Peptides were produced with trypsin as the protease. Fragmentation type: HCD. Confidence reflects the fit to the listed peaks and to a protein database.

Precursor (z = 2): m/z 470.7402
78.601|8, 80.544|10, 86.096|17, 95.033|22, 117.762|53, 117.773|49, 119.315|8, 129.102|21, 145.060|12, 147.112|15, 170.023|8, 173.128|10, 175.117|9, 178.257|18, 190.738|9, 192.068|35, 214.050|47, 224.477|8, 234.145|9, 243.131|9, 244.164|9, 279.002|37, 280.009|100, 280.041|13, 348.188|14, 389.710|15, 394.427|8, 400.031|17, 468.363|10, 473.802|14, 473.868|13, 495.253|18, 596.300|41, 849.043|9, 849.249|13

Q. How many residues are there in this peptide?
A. 9 amino acid residues.

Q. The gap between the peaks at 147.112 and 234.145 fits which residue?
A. With a residue mass of 87.032, serine (S) matches the gap of 87.033.

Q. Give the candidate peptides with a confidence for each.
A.
* SGSLTFNSK | 99%

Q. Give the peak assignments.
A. 147.112: y1; 234.145: y2; 348.188: y3; 495.253: y4; 596.300: y5; 145.060: b2; 129.102: y1-H2O; 389.710: y7-H2O^2; 86.096: immonium L/I

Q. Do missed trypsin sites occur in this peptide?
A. No.

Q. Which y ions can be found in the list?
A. y1, y2, y3, y4 and y5.

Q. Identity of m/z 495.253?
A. The signal at m/z 495.253 is annotated y4: the last 4 residues (FNSK), charge 1+.